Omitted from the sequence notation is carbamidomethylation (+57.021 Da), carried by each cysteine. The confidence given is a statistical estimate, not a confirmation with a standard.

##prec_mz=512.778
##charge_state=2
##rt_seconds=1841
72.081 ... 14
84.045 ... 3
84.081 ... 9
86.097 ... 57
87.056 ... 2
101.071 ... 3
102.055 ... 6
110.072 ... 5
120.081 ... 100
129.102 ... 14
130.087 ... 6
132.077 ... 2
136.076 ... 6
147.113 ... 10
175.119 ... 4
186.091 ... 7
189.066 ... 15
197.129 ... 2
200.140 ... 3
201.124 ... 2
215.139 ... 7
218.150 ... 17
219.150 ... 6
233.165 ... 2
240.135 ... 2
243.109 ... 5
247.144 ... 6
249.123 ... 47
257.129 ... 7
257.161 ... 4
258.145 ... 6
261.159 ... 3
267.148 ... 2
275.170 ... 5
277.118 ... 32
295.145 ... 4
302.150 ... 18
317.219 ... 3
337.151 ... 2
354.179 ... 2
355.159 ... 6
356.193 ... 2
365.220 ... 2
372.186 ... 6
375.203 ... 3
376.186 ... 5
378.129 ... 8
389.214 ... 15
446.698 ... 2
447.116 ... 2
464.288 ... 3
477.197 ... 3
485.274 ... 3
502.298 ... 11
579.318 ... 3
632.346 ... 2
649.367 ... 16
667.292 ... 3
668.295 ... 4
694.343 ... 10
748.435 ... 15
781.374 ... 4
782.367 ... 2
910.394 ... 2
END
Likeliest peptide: FEVFLNQK
Assignment confidence: firm, 99%
Runners-up: none
Modified residues: none | Chemical formula: C49H73N11O13 | Calculated monoisotopic mass: 1023.5389 Da | Matched intensity: 72% | Organism: Trichuris suis | Stretches of unproven order: F1-E2
Peak identities:
- immonium F, 120.081
- immonium L/I, 86.097
- a2, 249.123
- b2, 277.118
- y5, 649.367
- y6, 748.435
- y3, 389.214
- immonium V, 72.081
- y1-H2O, 129.102
- y4, 502.298
- y1, 147.113
- immonium K-NH3, 84.081
- int. VF, 247.144
- int. VF-CO, 219.150
- y3-NH3, 372.186
- y2-NH3, 258.145
- immonium E, 102.055
- y1-NH3, 130.087
- y2, 275.170
- int. NQ, 243.109
- b3, 376.186
- y2-H2O, 257.161
- int. FLN, 375.203
- immonium E-H2O, 84.045
- int. FL, 261.159
- immonium Q, 101.071
- y4-NH3, 485.274
- int. FL-CO, 233.165
- int. LNQ, 356.193
- immonium N, 87.056
- y5-NH3, 632.346

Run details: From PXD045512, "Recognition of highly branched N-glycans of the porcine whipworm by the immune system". Organism: Trichuris suis. Proteins were proteolysed with trypsin. Instrument: Q Exactive.